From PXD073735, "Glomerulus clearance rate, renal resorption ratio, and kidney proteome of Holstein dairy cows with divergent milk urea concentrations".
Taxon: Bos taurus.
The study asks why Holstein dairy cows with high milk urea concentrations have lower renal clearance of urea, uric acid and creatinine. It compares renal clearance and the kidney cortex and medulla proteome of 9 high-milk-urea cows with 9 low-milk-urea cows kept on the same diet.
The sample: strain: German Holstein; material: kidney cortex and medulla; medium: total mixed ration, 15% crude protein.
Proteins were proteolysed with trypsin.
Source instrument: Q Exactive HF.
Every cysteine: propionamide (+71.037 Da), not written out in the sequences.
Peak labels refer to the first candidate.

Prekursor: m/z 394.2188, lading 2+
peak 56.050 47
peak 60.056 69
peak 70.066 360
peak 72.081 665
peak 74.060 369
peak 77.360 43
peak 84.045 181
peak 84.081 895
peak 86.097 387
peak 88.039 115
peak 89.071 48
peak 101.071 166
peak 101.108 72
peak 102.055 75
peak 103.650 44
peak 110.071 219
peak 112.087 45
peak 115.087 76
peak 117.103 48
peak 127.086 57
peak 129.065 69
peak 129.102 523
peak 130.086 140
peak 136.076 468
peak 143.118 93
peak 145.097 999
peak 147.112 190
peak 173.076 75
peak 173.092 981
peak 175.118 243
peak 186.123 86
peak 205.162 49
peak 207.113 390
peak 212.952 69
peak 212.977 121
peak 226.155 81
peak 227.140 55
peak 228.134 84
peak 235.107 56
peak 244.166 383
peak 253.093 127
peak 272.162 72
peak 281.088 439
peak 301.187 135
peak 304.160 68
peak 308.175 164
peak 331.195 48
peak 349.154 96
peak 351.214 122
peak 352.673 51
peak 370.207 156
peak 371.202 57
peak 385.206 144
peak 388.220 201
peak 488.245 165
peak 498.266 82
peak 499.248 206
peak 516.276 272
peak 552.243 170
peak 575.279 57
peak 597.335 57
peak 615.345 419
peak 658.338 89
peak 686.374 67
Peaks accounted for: y1 +K 147.112, y2 +P 244.166, y3 +S 331.195, y4 +G 388.220, y5 +Q 516.276, y6 +V 615.345, y6++ 308.175, y7 +A 686.374, b2 +TA 173.092, b3 +V 272.162, y1-H2O 129.102, y1-NH3 130.086, y2-H2O 226.155, y2-NH3 227.140, y4-H2O 370.207, y5-H2O 498.266, y5-NH3 499.248, y6-H2O 597.335, a1 74.060, a2 145.097, precursor-H2O++ 385.206, internal-VQ 228.134, immonium P 70.066, immonium V 72.081, immonium Q-NH3 84.045, immonium K-NH3 84.081, immonium Q 101.071, immonium K 101.108
Ranking: {"TAVQGSPK": 0.99}
Formula: C33H58N10O12; Monoisotopic mass: 786.4236 Da; Mass error: -0.7 ppm; Matched intensity: 64%; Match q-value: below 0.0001; Precursor neutral mass: 786.423 Da; Order taken from the database: none